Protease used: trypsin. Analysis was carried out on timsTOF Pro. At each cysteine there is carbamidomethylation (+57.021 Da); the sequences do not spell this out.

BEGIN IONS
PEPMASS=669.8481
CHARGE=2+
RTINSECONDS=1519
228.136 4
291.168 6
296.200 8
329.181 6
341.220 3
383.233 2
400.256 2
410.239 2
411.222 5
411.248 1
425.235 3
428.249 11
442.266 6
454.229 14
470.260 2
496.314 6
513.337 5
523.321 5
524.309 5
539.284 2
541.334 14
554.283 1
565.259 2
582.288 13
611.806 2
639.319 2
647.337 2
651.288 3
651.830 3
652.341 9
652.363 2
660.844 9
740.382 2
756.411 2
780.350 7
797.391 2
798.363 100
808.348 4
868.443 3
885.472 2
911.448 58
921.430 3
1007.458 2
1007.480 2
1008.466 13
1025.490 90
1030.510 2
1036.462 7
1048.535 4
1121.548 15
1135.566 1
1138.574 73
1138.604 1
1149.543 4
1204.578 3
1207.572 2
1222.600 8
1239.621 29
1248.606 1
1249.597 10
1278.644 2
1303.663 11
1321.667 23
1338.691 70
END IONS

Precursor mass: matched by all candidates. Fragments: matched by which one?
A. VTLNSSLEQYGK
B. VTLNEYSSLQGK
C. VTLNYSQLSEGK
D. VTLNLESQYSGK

D.

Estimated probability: 0.99
Peak labels:
- 228.136: internal LN
- 291.168: y3
- 296.200: b3-H2O
- 329.181: internal TLN
- 341.220: internal LNL
- 400.256: a4
- 410.239: b4-H2O
- 411.222: b4-NH3
- 428.249: b4
- 442.266: internal TLNL
- 454.229: y4
- 470.260: internal LNLE
- 513.337: a5
- 523.321: b5-H2O
- 524.309: b5-NH3
- 541.334: b5
- 565.259: y5-NH3
- 582.288: y5
- 611.806: y11-NH3++
- 652.363: b6-H2O
- 660.844: precursor-H2O++
- 740.382: b7-NH3
- 780.350: y7-H2O
- 798.363: y7
- 868.443: b8-NH3
- 885.472: b8
- 911.448: y8
- 1007.480: y9-H2O
- 1008.466: y9-NH3
- 1025.490: y9
- 1030.510: b9-H2O
- 1048.535: b9
- 1121.548: y10-NH3
- 1135.566: b10
- 1138.574: y10
- 1222.600: y11-NH3
- 1239.621: y11
- 1338.691: precursor